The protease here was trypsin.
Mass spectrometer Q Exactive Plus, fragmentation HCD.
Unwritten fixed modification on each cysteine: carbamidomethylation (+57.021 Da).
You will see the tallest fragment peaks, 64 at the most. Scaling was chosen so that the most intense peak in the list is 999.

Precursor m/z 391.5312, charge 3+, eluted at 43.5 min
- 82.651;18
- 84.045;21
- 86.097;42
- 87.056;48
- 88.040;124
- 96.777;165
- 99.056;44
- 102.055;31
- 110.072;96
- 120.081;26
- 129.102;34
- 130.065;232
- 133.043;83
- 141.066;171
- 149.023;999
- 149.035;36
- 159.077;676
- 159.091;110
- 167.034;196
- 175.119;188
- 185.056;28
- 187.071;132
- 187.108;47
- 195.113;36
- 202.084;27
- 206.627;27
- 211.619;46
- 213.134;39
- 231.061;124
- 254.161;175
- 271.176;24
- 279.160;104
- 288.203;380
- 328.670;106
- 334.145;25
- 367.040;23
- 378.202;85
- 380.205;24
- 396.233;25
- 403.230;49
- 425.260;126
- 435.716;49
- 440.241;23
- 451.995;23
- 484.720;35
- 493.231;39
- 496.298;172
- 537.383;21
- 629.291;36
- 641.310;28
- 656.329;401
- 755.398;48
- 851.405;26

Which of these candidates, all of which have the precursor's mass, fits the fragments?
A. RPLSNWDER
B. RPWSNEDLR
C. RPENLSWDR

B; RPWSNEDLR. Totals of matched b and y ions: 2 for A, 6 for B and 2 for C.

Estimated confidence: 99%
Assigned peaks:
y1 175.119
y2 288.203
y3 403.230
b2 254.161
b3 440.241
b5 641.310
y2-NH3 271.176
y5-NH3 629.291
b3-H2O++ 211.619
Imm-E-H2O 84.045
Imm-L/I 86.097
Imm-N 87.056
Imm-D 88.040
Imm-E 102.055
Imm-W 159.091